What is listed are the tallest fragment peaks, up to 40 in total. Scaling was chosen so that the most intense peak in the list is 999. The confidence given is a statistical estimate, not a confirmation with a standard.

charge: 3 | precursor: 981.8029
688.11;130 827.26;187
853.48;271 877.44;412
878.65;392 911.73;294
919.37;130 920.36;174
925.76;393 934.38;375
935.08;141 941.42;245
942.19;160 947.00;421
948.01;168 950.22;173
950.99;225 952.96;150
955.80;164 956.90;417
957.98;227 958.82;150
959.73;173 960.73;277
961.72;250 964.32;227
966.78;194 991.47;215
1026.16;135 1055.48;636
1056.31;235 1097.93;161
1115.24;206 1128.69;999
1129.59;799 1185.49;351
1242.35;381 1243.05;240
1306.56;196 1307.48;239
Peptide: SDEENLFEIITADEVH[Carbamidomethyl]YYLQAATSK (25%); SDEENLFEIITAD[Carbamidomethyl]EVHYYLQAATSK (5%); SDEENLFEIITADE[Carbamidomethyl]VHYYLQAATSK (5%); another sequence or form (65%)
The site of the modification is ambiguous.
Marked peaks (best match):
688.11 → b6
827.26 → y14²⁺
853.48 → b15²⁺
877.44 → y15²⁺
934.38 → y16²⁺
941.42 → b16-H2O²⁺
952.96 → y24³⁺
964.32 → b8
1055.48 → y18²⁺
1128.69 → y19²⁺
1185.49 → y20²⁺
1242.35 → y21²⁺
1306.56 → y22²⁺

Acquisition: Digestion: trypsin. How were the ions fragmented? By CID. Expect fragment mass errors of up to 0.5 m/z.